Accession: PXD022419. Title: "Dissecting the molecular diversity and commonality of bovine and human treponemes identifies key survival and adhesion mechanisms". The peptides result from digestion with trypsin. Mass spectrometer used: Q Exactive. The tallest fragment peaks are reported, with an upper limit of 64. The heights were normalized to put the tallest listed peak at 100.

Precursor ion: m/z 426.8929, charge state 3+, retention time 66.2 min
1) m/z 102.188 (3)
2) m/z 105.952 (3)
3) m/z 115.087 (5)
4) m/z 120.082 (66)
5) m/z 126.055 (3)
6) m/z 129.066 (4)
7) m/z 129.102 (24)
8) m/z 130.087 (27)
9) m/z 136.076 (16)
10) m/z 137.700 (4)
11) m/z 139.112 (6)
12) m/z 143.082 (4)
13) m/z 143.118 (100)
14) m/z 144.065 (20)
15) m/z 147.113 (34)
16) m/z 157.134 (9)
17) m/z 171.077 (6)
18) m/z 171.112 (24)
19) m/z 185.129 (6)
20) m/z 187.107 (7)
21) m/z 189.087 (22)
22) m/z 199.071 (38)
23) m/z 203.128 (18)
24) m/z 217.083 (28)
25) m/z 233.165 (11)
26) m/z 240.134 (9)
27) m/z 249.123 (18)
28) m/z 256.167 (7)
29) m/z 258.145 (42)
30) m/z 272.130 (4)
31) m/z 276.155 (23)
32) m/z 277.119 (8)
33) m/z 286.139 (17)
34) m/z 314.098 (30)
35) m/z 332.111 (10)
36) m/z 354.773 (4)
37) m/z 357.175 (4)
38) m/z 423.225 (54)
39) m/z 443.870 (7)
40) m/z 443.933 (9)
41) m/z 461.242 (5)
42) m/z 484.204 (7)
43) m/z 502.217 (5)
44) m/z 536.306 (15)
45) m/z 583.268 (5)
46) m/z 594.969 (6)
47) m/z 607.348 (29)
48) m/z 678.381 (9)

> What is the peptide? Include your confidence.
GLDTDVAALFEK [99%]

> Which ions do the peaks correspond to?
{"115.09": "int AA-CO", "120.08": "Imm-F", "129.10": "y_1-H2O", "130.09": "y_1-NH3", "143.08": "int AA", "143.12": "a_2", "147.11": "y_1", "157.13": "int AL-CO", "171.11": "b_2", "185.13": "int AL", "189.09": "int DT-CO", "199.07": "int DT-H2O", "217.08": "int DT", "249.12": "int FE-CO", "256.17": "int AAL", "258.15": "a_3", "276.16": "y_2", "277.12": "int FE", "286.14": "b_3", "314.10": "int DTD-H2O", "332.11": "int DTD", "357.18": "int DVAA", "423.23": "y_3", "461.24": "int ALFE", "484.20": "b_5-H2O", "502.22": "b_5", "536.31": "y_4", "583.27": "b_6-H2O", "607.35": "y_5", "678.38": "y_6"}

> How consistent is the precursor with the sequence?
We calculate m/z 426.8907, so the error is +5.1 ppm.

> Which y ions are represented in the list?
y1, y2, y3, y4, y5 and y6.

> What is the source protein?
Glutamyl-tRNA(Gln) amidotransferase subunit A (gatA, A0AA87TEE6, Treponema medium), residues 279 to 290.